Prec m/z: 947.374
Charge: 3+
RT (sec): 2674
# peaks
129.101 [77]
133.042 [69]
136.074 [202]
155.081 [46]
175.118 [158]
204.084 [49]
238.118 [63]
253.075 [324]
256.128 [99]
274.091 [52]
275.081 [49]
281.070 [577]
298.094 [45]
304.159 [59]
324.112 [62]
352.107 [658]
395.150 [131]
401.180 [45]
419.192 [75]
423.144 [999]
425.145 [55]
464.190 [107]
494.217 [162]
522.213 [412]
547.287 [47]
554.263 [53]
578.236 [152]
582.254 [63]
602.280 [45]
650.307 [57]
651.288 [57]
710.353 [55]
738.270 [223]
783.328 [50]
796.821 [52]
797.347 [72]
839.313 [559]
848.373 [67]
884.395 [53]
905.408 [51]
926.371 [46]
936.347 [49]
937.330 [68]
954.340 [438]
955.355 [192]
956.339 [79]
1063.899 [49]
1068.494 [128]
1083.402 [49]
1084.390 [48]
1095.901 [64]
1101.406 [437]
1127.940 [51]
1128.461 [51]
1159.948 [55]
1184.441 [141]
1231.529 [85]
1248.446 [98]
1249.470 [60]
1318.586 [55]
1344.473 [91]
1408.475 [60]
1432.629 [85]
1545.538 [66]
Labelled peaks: 133.04: immonium C(cam), 136.07: immonium Y, 155.08: int PG, 175.12: y1, 238.12: int PGT-18, 253.08: a2, 256.13: int PGT, 275.08: int NC[Carbamidomethyl], 281.07: b2, 304.16: y2, 324.11: a3, 352.11: b3, 395.15: a4, 419.19: int PGTY, 423.14: b4, 464.19: y3, 494.22: a5, 522.21: b5, 578.24: y4, 582.25: int PGTYY, 650.31: b6, 651.29: b12-17^2, 738.27: y5, 839.31: y6, 954.34: y7, 1063.90: y17-64^2, 1068.49: b10, 1083.40: y8-18, 1084.39: y8-17, 1095.90: y17^2, 1101.41: y8, 1159.95: y18^2, 1184.44: y9-64, 1248.45: y9, 1318.59: b12, 1344.47: y10-64, 1408.48: y10, 1432.63: b13
Peptide matches:
#1 C[Pyro-carbamidomethyl]HAAVKPGTYYSNC[Carbamidomethyl]M[Oxidation]FDTC[Carbamidomethyl]NC[Carbamidomethyl]ER (favoured)
Observed mass: 2839.100 Da

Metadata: The sample originates from Homo sapiens. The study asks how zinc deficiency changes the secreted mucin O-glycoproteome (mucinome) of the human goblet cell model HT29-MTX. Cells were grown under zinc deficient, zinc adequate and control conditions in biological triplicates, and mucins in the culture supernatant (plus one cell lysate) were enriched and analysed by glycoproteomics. Digestion: trypsin. Run on Orbitrap Eclipse, fragmented with HCD.